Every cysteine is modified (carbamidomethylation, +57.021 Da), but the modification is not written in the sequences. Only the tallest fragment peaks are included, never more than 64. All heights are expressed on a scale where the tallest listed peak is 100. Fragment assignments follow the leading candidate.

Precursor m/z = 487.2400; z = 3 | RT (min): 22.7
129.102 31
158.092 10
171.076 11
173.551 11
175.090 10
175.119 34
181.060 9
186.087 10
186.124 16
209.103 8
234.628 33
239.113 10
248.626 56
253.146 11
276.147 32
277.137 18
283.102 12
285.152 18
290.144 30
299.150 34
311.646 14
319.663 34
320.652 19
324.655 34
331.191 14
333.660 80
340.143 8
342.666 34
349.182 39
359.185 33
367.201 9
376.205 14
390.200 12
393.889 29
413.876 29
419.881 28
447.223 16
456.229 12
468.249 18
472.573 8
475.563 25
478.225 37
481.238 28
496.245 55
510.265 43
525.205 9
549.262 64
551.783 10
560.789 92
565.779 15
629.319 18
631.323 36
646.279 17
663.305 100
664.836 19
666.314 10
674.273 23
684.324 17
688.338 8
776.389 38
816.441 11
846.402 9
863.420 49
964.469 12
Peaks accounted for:
158.092 y1-NH3
175.119 y1
186.087 int(NA)
209.103 int(AH)
239.113 int(HT)
248.626 b4 2+
290.144 b5-H2O 2+
299.150 b5 2+
331.191 a3
333.660 b6-H2O 2+
340.143 int(MAH)
342.666 b6 2+
349.182 y3
359.185 b3
390.200 b7-H2O 2+
447.223 b8-H2O 2+
456.229 b8 2+
468.249 a4
478.225 y4
481.238 prec-H2O 3+
496.245 b4
549.262 y5
646.279 y6-NH3
663.305 y6
666.314 b6-H2O
684.324 b6
776.389 y7
846.402 y8-NH3
863.420 y8
964.469 y9
Ranking: {"RMAHTSLNAESSR": "very strong"}
PTMs: none
Mass error: -1.1 ppm
Explained intensity: 55%
Backbone bonds with an ion: 9 of 12
Observed mass: 1458.698 Da
Residues whose order the peaks leave open: R1-A3

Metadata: Enzyme: trypsin. The instrument was Orbitrap Fusion.